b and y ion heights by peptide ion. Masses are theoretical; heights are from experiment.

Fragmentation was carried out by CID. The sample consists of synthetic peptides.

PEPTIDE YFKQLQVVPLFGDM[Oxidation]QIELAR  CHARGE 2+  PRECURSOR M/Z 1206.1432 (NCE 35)
488.2827|1 [y4]
567.2925|4 [b4]
598.2924|2 [y10^2]
601.3668|1 [y5]
680.3766|5 [b5]
729.4254|1 [y6]
768.4165|2 [b13^2]
808.4352|5 [b6]
876.4608|12 [y7]
907.5036|14 [b7]
962.5055|2 [b16^2]
991.4877|4 [y8]
1006.5720|49 [b8]
1027.0267|1 [b17^2]
1048.5092|11 [y9]
1051.0774|6 [y18^2]
1103.6248|2 [b9]
1119.0874|2 [b19^2]
1124.6116|3 [y19^2]
1195.5776|4 [y10]
1216.7089|2 [b10]
1308.6616|2 [y11]
1363.7772|8 [b11]
1405.7144|100 [y12]
1504.7828|33 [y13]
1535.8257|8 [b13]
1603.8512|10 [y14]
1731.9098|8 [y15]
1844.9939|4 [y16]
1924.0037|1 [b16]
1973.0525|2 [y17]

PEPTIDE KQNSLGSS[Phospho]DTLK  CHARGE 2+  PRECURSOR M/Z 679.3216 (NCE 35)
257.1608|9 [b2]
260.1969|5 [y2]
314.6743|3 [b6^2]
358.1903|2 [b7^2]
361.2445|53 [y3]
365.6546|1 [y6^2]
371.2037|5 [b3]
394.1653|4 [y7^2]
441.6895|8 [b8^2]
458.2358|10 [b4]
476.2715|33 [y4]
494.2234|3 [y9^2]
499.2029|5 [b9^2]
549.7268|6 [b10^2]
551.2448|11 [y10^2]
571.3198|54 [b5]
606.2688|47 [b11^2]
615.2741|100 [y11^2]
628.3413|12 [b6]
643.2698|49 [y5]
715.3734|16 [b7]
730.3019|3 [y6]
787.3234|55 [y7]
882.3717|7 [b8]
900.4074|24 [y8]
987.4395|21 [y9]
997.3986|24 [b9]
1098.4463|4 [b10]
1101.4824|26 [y10]
1211.5304|31 [b11]
1229.5409|4 [y11]

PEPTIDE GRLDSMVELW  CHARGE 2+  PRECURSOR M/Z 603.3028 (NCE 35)
205.0972|31 [y1]
318.1812|21 [y2]
442.2408|4 [b4]
444.7158|11 [b8^2]
447.2238|13 [y3]
501.2579|64 [b9^2]
529.2729|2 [b5]
546.2922|6 [y4]
574.7921|2 [y9^2]
660.3134|7 [b6]
759.3818|29 [b7]
764.3647|1 [y6]
888.4244|42 [b8]
1001.5084|100 [b9]

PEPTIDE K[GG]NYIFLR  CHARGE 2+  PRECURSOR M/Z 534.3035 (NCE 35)
175.1190|14 [y1]
288.2030|24 [y2]
357.1881|13 [b2]
435.2714|93 [y3]
520.2514|16 [b3]
548.3555|57 [y4]
633.3355|28 [b4]
711.4188|100 [y5]
780.4039|11 [b5]
825.4617|26 [y6]
893.4880|16 [b6]

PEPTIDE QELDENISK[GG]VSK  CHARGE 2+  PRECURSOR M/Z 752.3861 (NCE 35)
234.1448|17 [y2]
258.1085|5 [b2]
333.2133|27 [y3]
371.1925|7 [b3]
486.2195|4 [b4]
509.7800|13 [y8^2]
567.2935|19 [y9^2]
575.3511|20 [y4]
615.2620|10 [b5]
623.8355|26 [y10^2]
662.3832|100 [y5]
679.3333|5 [b11^2]
688.3568|11 [y11^2]
729.3050|6 [b6]
775.4672|25 [y6]
842.3890|8 [b7]
889.5101|37 [y7]
929.4211|4 [b8]
1018.5527|28 [y8]
1133.5797|20 [y9]
1171.5590|5 [b9]
1246.6637|20 [y10]
1270.6273|9 [b10]
1357.6594|3 [b11]